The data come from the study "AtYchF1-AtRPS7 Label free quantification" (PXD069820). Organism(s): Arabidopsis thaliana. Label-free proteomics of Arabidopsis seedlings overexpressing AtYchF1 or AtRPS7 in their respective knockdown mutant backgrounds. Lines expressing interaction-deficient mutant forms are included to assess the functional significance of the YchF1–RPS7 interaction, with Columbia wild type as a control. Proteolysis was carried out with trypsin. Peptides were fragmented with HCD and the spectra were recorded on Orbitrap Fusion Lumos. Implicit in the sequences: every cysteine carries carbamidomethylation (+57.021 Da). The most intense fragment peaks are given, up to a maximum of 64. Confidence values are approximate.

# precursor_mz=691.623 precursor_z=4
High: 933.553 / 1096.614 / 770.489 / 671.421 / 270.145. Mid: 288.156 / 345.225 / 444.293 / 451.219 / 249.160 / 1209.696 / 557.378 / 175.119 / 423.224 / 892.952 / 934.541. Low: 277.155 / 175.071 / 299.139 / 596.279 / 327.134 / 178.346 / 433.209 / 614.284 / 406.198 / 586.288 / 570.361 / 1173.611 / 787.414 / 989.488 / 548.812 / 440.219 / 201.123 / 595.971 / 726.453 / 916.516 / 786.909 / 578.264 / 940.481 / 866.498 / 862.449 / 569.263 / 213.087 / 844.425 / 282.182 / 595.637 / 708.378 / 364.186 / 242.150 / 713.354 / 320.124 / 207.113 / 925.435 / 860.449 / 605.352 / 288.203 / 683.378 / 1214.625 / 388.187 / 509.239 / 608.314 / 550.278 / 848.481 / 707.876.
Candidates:
1. EVLKAPLDLPDSATVADLQEAFHKR, 90%
Modifications: none
Molecular formula: C123H199N33O39
Ions assigned: 175.119 y1, 787.414 y6, 1214.625 y10, 707.876 y12^2, 786.909 y14^2, 844.425 y15^2, 892.952 y16^2, 595.637 y16^3, 866.498 b8, 940.481 y17-H2O^2, 848.481 b8-H2O, 201.123 a2, 595.971 y16^3 iso1, 708.378 y12^2 iso1
Likely interfering peptide: SSLYYVNLVGIR (2+, m/z 692.39): 175.071 b2, 288.156 b3, 288.203 y2, 345.225 y3, 444.293 y4, 451.219 b4, 557.378 y5, 614.284 b5, 671.421 y6, 713.354 b6, 770.489 y7, 933.553 y8, 1096.614 y9, 1209.696 y10